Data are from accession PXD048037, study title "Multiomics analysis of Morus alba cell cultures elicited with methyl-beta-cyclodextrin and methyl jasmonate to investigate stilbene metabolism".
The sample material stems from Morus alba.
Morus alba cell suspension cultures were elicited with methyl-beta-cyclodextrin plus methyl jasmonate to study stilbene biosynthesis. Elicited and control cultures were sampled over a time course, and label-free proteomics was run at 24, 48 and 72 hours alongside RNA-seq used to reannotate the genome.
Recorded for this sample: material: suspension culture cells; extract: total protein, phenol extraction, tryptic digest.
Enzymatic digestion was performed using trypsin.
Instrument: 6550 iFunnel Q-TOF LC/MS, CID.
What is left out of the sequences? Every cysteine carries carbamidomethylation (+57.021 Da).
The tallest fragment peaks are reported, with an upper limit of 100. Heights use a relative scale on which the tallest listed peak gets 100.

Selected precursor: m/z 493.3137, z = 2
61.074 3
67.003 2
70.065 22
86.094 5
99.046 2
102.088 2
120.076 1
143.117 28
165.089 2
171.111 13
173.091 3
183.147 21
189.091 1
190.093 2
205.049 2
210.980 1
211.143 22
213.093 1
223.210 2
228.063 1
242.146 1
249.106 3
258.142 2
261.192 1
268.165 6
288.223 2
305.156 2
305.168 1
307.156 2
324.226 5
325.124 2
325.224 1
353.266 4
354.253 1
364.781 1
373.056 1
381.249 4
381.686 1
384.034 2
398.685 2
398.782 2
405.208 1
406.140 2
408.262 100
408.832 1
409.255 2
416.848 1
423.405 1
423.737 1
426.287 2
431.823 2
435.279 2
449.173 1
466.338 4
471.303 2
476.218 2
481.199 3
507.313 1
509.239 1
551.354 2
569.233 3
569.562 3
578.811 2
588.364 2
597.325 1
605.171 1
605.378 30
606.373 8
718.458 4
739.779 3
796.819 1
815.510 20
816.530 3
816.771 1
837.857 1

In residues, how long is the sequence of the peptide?
Residues: 9.

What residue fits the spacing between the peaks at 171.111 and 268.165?
Subtraction gives 97.054, which matches the residue mass of proline (P) (97.053).

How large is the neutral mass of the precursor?
(m/z − 1.00728) × 2 = 984.613 Da.

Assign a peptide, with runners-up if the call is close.
GLPILGIFR
Conf.: fairly confident, 90%

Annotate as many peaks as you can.
  70.065 immonium P
  86.094 immonium L/I
  143.117 a2
  171.111 b2
  211.143 int(LP)
  268.165 b3
  305.156 y2-NH3
  324.226 int(LPI)
  381.249 b4
  408.262 y7++
  435.279 y3
  551.354 b6
  605.378 y5
  718.458 y6
  815.510 y7

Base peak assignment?
m/z 408.262, ion y7++, the last 7 residues (PILGIFR), charge 2+.

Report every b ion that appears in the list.
b2, b3, b4 and b6.

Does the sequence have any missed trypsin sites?
No missed cleavages.

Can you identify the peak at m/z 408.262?
The peak at m/z 408.262 is the ion y7++, which here means the last 7 residues (PILGIFR), charge 2+.